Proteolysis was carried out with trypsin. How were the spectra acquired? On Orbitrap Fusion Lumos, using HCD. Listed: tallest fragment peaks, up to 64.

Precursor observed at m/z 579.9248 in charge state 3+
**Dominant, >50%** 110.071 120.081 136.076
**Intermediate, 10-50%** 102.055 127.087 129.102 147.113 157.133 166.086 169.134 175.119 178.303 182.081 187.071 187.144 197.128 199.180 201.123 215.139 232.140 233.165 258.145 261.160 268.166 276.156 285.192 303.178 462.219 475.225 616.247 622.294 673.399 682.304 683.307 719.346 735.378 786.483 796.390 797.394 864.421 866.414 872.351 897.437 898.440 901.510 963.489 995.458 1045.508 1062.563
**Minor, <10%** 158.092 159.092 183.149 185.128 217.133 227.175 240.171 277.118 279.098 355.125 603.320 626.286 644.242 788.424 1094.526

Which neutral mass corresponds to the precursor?
The expression (m/z − 1.00728) × 3 evaluates to 1736.753 Da.

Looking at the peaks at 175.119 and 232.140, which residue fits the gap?
Spacing 57.021 -> glycine (G), residue mass 57.021.

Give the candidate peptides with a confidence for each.
YDNNHVEFPFNEGR
Conf.: 99%
Runners-up: nothing close

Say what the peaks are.
- Imm-E, 102.055
- Imm-H, 110.071
- Imm-F, 120.081
- Imm-Y, 136.076
- y1-NH3, 158.092
- y1, 175.119
- y2, 232.140
- b2, 279.098
- y4, 475.225
- a5, 616.247
- y5, 622.294
- b5, 644.242
- y6, 719.346
- y7, 866.414
- b7, 872.351
- y8, 995.458
- y9, 1094.526

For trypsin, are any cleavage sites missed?
Zero.